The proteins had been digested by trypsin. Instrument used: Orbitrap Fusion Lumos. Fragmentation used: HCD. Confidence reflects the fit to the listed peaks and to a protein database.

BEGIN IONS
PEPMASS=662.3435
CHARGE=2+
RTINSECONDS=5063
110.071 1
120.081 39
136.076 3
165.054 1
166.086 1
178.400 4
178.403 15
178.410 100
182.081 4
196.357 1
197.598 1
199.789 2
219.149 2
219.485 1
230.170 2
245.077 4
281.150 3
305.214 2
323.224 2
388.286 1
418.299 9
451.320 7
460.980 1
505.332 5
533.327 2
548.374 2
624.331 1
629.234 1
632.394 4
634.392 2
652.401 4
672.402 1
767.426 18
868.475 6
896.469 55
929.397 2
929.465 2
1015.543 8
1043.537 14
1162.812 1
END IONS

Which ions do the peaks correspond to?
m/z 120.081: imm(F)
m/z 136.076: imm(Y)
m/z 182.081: y1+
m/z 245.077: int. DE
m/z 281.150: y2+
m/z 305.214: intact tag
m/z 418.299: b1+
m/z 505.332: b2+
m/z 634.392: b3-H2O+
m/z 652.401: b3+
m/z 767.426: b4+
m/z 868.475: a5+
m/z 896.469: b5+
m/z 1015.543: a6+
m/z 1043.537: b6+

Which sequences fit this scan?
(tmtpro)-ISFDEFVY (0.99)

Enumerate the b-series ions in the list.
b1, b2, b3, b4, b5 and b6.